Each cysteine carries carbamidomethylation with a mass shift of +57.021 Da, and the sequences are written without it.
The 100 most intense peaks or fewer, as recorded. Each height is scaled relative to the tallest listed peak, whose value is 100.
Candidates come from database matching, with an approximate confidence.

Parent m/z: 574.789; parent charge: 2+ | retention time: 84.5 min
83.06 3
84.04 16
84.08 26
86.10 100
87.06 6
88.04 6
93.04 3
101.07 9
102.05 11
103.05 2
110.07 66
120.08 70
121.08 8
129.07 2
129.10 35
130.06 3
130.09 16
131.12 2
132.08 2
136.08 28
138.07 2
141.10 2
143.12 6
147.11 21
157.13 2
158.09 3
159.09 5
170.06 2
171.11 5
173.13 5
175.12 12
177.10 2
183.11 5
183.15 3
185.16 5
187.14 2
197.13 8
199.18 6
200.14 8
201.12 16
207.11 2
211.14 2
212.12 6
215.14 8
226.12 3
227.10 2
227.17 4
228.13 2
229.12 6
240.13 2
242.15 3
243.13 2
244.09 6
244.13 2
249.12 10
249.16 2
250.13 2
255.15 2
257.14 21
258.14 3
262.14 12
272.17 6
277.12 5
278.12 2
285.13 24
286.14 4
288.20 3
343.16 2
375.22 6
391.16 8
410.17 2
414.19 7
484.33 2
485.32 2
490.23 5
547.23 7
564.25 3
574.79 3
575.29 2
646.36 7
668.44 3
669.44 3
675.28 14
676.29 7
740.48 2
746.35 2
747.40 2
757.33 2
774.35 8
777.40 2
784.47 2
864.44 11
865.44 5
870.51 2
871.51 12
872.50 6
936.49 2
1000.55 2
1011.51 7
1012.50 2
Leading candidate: HFFDQVLDK
Reliability: 0.99
PTMs: none | Calculated monoisotopic mass: 1147.5662 Da | Intensity explained: 69% | Bonds covered: 7 of 8 | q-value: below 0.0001 | From protein: EXOC1 (MEDL_20366, A0A8S3RHU5) | Protein positions: 525-533 | Taxon: Mytilus edulis
Annotation:
ion	m/z
L/I immonium	86.10
F immonium	120.08
H immonium	110.07
y1-18	129.10
K-17 immonium	84.08
b2	285.13
y1	147.11
a2	257.14
Q-17 immonium	84.04
y1-17	130.09
internal LD-28	201.12
b5	675.28
y2	262.14
y7	864.44
Q immonium	101.07
b6	774.35
F immonium 13C	121.08
internal QV-28	200.14
internal FDQ	391.16
y8	1011.51
b4	547.23
b3-18	414.19
b5 13C	676.29
internal LD	229.12
y3	375.22
internal DQ	244.09
D immonium	88.04
internal FDQV	490.23
y7 13C	865.44
b2 13C	286.14
a2 13C	258.14
parent^2	574.79
internal QV	228.13
internal DQV	343.16
parent^2 13C	575.29
internal FFD	410.17
y2-18	244.13
b6-17	757.33

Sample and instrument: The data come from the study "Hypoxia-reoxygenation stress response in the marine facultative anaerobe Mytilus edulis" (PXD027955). The specimen is from Mytilus edulis. Recorded for this sample: material: digestive gland mitochondria; extract: phosphoprotein enrichment; treatment: normoxic control. The protease used was trypsin. Source instrument: Q Exactive.